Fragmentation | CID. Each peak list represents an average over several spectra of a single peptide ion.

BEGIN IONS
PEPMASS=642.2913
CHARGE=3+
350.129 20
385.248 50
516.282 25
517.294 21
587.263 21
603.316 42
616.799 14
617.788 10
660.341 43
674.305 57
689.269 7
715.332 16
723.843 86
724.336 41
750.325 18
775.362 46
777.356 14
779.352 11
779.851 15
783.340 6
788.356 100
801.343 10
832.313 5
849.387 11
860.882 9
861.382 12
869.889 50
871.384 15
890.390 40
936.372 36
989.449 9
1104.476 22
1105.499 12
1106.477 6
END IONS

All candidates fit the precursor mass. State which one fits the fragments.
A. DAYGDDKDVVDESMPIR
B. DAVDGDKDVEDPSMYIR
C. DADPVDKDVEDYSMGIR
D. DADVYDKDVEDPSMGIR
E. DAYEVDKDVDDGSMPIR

E, namely DAYEVDKDVDDGSMPIR.

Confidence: 0.99
Peak assignments: 788.356 = y14++; 723.843 = y13++; 674.305 = y12++; 869.889 = y15++; 385.248 = y3; 775.362 = y7; 660.341 = y6; 603.316 = y5; 724.336 = y13++ iso1; 890.390 = y8; 936.372 = b8; 516.282 = y4; 1104.476 = y10; 350.129 = b3; 715.332 = y13-NH3++; 779.851 = y14-NH3++; 616.799 = y11++; 861.382 = y15-NH3++; 779.352 = y14-H2O++; 860.882 = y15-H2O++; 989.449 = y9